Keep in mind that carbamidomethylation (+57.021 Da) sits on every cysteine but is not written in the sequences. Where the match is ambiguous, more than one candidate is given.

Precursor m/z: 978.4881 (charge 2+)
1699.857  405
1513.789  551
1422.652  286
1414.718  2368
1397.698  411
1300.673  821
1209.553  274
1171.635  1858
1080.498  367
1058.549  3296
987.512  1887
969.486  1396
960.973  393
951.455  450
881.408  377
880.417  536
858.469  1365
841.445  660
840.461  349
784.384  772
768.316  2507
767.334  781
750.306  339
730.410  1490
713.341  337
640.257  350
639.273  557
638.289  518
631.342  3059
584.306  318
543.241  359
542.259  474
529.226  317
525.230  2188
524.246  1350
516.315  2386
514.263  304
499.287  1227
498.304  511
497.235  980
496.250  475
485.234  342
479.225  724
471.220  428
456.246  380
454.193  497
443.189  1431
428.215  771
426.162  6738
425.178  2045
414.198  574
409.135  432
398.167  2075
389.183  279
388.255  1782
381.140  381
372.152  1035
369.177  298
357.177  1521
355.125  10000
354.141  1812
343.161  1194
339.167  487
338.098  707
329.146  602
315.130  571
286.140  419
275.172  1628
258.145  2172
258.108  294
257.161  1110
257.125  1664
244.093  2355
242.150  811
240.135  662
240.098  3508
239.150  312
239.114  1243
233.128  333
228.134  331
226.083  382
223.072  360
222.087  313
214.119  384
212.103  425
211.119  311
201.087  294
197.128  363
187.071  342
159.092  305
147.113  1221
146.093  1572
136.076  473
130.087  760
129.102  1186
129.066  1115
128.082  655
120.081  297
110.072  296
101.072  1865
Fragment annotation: 101.072 = a1, 129.102 = y1-H2O, 130.087 = y1-NH3, 147.113 = y1, 187.071 = internal-DA, 201.087 = internal-AE, 214.119 = internal-VN, 228.134 = internal-QV, 239.114 = b2-H2O, 240.098 = b2-NH3, 242.150 = internal-QL, 244.093 = internal-QD, 257.125 = b2, 257.161 = y2-H2O, 258.108 = internal-EQ, 258.145 = y2-NH3, 275.172 = y2, 286.140 = internal-DAV, 315.130 = internal-QDA, 329.146 = internal-AEQ, 339.167 = internal-NEL-H2O, 343.161 = internal-VNE, 354.141 = b3-H2O, 355.125 = b3-NH3, 357.177 = internal-NEL, 372.152 = b3, 388.255 = y3, 414.198 = internal-QDAV, 425.178 = b4-H2O, 426.162 = b4-NH3, 428.215 = internal-NELA, 443.189 = b4, 456.246 = internal-VNEL, 471.220 = internal-QVDQ, 485.234 = internal-DQLQ, 498.304 = y4-H2O, 499.287 = y4-NH3, 514.263 = a5, 516.315 = y4, 524.246 = b5-H2O, 525.230 = b5-NH3, 542.259 = b5, 631.342 = y5, 638.289 = b6-H2O, 639.273 = b6-NH3, 730.410 = y6, 767.334 = b7-H2O, 768.316 = b7-NH3, 840.461 = y7-H2O, 841.445 = y7-NH3, 858.469 = y7, 880.417 = b8-H2O, 881.408 = b8-NH3, 951.455 = b9-H2O, 969.486 = precursor-H2O 2+, 987.512 = y8, 1058.549 = y9, 1080.498 = b10-H2O, 1171.635 = y10, 1300.673 = y11, 1397.698 = y12-NH3, 1414.718 = y12, 1422.652 = b13-H2O, 1513.789 = y13, 1699.857 = y15
Proposed sequence: QQDAVNELAEQVDQLQK (almost certain, 99%)
Elemental formula: C81H134N24O32 | Mass error: +1.0 ppm | Bonds covered: 15 of 16 | Precursor neutral mass: 1954.962 Da

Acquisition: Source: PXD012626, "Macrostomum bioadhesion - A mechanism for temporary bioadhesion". Sample: Macrostomum lignano. Conditions of this sample: strain: DV1; material: tail tissue; extract: deglycosylated. The digestion used trypsin. Fragment spectra were generated by HCD and measured on Q Exactive.